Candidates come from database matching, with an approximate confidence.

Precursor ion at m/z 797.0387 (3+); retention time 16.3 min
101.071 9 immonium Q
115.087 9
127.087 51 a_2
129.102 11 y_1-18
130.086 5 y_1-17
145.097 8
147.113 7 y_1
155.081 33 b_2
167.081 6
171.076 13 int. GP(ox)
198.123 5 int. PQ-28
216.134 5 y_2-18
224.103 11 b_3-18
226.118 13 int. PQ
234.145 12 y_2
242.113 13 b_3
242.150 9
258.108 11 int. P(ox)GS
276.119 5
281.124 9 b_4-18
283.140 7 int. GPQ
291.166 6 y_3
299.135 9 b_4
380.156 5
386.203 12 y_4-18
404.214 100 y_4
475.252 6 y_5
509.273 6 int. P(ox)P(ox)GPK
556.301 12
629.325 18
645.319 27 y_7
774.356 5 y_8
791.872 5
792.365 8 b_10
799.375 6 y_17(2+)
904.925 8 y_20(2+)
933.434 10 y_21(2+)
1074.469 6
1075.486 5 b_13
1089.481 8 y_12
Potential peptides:
* GPSGPQGPGGP(ox)P(ox)GPKGNSGEP(ox)GAP(ox)GSK 35%
* GPSGPQGPGGPP(ox)GP(ox)KGNSGEP(ox)GAP(ox)GSK 25%
* GPSGPQGP(ox)GGPP(ox)GPKGNSGEP(ox)GAP(ox)GSK 10%
* anything else 30%

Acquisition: The sample was sourced from Homo sapiens. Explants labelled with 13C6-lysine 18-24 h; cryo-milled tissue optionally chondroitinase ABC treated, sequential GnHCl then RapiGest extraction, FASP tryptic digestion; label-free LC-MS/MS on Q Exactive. Recorded for this sample: material: normal palmar fascia explant tissue; clinical group: normal (carpal tunnel surgery control). The proteins had been digested by trypsin. Instrument | Q Exactive.